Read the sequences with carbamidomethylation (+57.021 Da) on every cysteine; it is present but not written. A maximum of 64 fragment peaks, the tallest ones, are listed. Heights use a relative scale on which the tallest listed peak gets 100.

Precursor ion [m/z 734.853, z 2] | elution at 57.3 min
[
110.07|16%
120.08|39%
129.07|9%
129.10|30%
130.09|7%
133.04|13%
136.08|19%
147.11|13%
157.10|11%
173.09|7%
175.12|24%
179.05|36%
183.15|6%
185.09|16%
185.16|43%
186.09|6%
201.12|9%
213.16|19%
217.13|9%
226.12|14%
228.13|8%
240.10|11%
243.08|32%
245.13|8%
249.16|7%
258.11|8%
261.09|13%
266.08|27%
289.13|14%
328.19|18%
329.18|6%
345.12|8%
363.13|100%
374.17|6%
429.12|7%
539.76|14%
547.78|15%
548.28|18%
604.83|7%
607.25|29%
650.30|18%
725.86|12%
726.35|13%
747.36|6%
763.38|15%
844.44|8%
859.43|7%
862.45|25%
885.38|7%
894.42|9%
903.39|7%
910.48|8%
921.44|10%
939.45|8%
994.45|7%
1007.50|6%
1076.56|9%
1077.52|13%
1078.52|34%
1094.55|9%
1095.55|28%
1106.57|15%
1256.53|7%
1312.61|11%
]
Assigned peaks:
y1	179.05
y2	266.08
y3	363.13
y5	607.25
y8	994.45
y10	1256.53
b2	213.16
b3	328.19
b6	763.38
b7	862.45
b9	1106.57
y3-H2O	345.12
b7-H2O	844.44
a2	185.16
PS-CO internal	157.10
PS internal	185.09
PF-CO internal	217.13
PF internal	245.13
CK internal	289.13
imm(F)	120.08
imm(C(cam))	133.04
Peptide matches:
#1 VLDFCKVPFPSC (99%)
Elemental formula: C67H101N15O18S2; Theoretical neutral mass: 1467.6890 Da; Bonds covered: 8 of 11

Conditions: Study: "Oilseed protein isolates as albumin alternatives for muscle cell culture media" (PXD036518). Sample conditions: organism: Brassica napus; material: rapeseed protein isolate; extract: alkaline extraction, acid precipitation, soluble at pH 7.2, ultrafiltration 3 kDa. Peptides were produced with trypsin as the protease. The instrument was Orbitrap Exploris 480, and the fragmentation method was HCD.